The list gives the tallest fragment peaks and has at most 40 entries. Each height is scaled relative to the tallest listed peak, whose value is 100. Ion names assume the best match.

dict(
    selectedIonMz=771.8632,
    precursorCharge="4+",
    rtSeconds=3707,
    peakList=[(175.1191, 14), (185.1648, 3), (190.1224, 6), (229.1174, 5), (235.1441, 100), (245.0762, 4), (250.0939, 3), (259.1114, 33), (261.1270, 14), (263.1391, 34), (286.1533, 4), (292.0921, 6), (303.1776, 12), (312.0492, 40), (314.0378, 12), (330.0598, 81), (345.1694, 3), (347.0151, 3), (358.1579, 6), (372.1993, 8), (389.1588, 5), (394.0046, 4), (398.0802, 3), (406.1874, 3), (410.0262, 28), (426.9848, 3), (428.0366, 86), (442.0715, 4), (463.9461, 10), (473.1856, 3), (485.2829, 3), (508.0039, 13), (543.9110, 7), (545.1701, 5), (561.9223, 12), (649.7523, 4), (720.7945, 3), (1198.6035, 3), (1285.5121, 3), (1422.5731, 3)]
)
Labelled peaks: 175.1191 -> y1, 303.1776 -> y2, 286.1533 -> y2-NH3, 185.1648 -> a2
Match: IVDDM(ox)FETM(ox)YAEEGIGLAATQVDIHQR
Estimated probability: 0.60
Measured neutral mass: 3083.424 Da

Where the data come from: Runs appear to be phosphoproteomic analyses (HAMMOC phosphopeptide enrichment) of Klebsiella pneumoniae and a magA-related sample. The peptides result from digestion with trypsin.